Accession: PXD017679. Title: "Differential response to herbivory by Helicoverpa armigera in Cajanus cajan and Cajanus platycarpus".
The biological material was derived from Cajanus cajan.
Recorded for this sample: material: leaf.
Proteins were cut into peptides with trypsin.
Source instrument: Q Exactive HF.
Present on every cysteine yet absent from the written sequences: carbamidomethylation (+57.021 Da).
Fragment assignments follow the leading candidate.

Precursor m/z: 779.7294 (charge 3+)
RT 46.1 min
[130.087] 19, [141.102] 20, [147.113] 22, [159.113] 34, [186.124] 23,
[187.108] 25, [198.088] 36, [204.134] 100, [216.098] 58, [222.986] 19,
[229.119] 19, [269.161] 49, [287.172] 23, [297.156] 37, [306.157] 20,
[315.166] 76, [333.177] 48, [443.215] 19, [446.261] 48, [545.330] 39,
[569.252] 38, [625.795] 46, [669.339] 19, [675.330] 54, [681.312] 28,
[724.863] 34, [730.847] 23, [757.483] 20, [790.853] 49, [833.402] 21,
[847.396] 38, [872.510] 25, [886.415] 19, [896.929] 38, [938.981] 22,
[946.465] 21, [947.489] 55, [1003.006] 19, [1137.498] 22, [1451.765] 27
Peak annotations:
147.113 y1+ +K
204.134 y2+ +G
333.177 y3+ +E
446.261 y4+ +I
545.330 y5+ +V
757.483 y7+ +LV
872.510 y8+ +D
1451.765 y13+
947.489 y17++
216.098 b3+ +AGS
315.166 b4+ +V
886.415 b9+
790.853 b15++
847.396 b16++ +L
896.929 b17++ +V
946.465 b18++ +V
1003.006 b19++ +I
130.087 y1-NH3+
186.124 y2-H2O+
187.108 y2-NH3+
938.981 y17-NH3++
198.088 b3-H2O+
297.156 b4-H2O+
287.172 a4+
229.119 internal VE
306.157 internal PAH
443.215 internal PAHH
What it could be:
* AGSVEPAHHHTFGHDLVVIEGK: 0.99
PTMs: none
Calculated mass: 2336.1662 Da
Bonds covered: 12 of 21
Taxon: Cajanus cajan
Measured neutral mass: 2336.166 Da
Residues the ladder does not order: A1-S3, P6-H9, H10-H14